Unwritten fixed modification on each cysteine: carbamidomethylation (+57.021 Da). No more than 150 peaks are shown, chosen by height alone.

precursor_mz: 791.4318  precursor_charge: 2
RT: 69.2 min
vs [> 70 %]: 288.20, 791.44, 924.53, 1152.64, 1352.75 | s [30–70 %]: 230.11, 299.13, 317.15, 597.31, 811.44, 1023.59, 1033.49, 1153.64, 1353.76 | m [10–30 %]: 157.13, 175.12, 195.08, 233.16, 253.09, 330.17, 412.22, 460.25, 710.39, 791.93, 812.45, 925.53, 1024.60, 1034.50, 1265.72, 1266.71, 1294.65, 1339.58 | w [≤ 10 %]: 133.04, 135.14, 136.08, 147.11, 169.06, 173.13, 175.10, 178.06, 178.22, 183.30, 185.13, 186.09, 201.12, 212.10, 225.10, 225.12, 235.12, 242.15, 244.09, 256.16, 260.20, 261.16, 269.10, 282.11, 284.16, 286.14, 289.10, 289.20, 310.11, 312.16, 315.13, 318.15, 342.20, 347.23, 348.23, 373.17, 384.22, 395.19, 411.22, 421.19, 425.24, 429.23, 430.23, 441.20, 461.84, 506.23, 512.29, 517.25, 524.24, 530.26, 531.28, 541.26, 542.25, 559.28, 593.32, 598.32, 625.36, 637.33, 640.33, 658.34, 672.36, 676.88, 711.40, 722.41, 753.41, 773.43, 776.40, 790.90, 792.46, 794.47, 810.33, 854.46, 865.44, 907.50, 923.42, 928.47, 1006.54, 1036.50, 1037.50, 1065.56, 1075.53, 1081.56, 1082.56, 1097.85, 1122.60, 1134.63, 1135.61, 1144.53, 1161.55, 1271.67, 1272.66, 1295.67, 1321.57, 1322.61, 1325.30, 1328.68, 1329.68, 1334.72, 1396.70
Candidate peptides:
1. TQSIEVLTLHGDIR | firm, 99%
Modified residues: none
Elemental formula: C68H116N20O23
Calculated monoisotopic mass: 1580.8522 Da
Bond coverage: 11 of 13
From protein: Low-density lipoprotein receptor-related protein 2 (LRP2, P98164)
Location: 1842-1855
What each peak is: 173.13: int SI-CO, 175.12: y1, 201.12: int SI, 212.10: b2-H2O, 230.11: b2, 286.14: int GDI, 288.20: y2, 289.20: y2 iso1, 299.13: b3-H2O, 310.11: int HGD, 312.16: int SIE-H2O, 317.15: b3, 318.15: b3 iso1, 330.17: int SIE, 342.20: int IEV, 412.22: b4-H2O, 429.23: int SIEV, 430.23: b4, 460.25: y4, 531.28: a5, 541.26: b5-H2O, 542.25: b5-NH3, 559.28: b5, 597.31: y5, 598.32: y5 iso1, 640.33: b6-H2O, 658.34: b6, 676.88: y12^2, 710.39: y6, 711.40: y6 iso1, 753.41: b7-H2O, 791.44: precursor^2, 811.44: y7, 812.45: y7 iso1, 854.46: b8-H2O, 907.50: y8-NH3, 924.53: y8, 925.53: y8 iso1, 1023.59: y9, 1024.60: y9 iso1, 1134.63: y10-H2O, 1135.61: y10-NH3, 1152.64: y10, 1153.64: y10 iso1, 1265.72: y11, 1352.75: y12, 1353.76: y12 iso1

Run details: Sample source (organism): Homo sapiens. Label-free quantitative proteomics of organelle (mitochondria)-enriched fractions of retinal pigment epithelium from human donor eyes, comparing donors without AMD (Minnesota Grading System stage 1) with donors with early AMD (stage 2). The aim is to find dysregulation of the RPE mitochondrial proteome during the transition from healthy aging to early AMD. Conditions of this sample: material: retinal pigment epithelium, organelle-enriched fraction; clinical group: no AMD (Minnesota Grading System stage 1). Proteins were digested with trypsin. Mass spectrometer: Orbitrap Fusion Lumos.